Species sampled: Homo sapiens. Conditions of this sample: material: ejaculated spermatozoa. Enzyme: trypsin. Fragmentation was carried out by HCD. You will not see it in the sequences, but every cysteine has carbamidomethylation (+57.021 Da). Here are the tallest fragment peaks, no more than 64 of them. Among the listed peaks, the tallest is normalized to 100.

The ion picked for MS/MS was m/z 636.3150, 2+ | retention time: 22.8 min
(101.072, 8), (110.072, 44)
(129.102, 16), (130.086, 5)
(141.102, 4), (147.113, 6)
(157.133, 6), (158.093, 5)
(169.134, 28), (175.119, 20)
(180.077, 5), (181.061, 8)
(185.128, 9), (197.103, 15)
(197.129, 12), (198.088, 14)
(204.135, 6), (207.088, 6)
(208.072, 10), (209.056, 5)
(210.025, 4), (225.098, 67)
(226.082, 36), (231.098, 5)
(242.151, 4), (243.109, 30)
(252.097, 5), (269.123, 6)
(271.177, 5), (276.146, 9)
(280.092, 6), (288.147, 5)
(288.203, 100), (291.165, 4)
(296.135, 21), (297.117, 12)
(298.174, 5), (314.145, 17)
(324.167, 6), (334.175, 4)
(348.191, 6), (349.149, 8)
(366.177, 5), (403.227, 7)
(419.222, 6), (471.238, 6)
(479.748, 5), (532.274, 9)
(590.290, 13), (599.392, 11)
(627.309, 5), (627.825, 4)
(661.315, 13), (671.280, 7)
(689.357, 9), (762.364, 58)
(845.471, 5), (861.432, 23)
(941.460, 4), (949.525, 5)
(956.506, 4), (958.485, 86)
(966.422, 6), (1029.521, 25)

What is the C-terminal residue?
R (arginine).

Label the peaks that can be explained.
y1+ +R (175.119); y2+ +L (288.203); y3+ +D (403.227); y4+ +E (532.274); y5+ +E (661.315); y6+ +T (762.364); y7+ +V (861.432); y8+ +P (958.485); y8++ (479.748); y9+ +A (1029.521); b2+ +QN (243.109); b3+ +A (314.145); y1-NH3+ (158.093); y2-NH3+ (271.177); y8-NH3+ (941.460); y8-NH3++ (471.238); b2-H2O+ (225.098); b2-NH3+ (226.082); b3-H2O+ (296.135); b3-NH3+ (297.117); b9-H2O+ (966.422); a1+ (101.072); precursor-H2O++ (627.309); internal PV-CO (169.134); internal PV (197.129); internal TE (231.098); internal PVT (298.174)

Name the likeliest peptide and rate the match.
#1 QNAPVTEEDLR 99%
Likely interfering peptide: HSVFIVGNAGSGK, charge 2, m/z 636.84; its peaks: y1+ (147.113); y2+ (204.135); y3+ (291.165); b3+ (324.167); y5+ (419.222); y7+ (590.290); y8+ (689.357)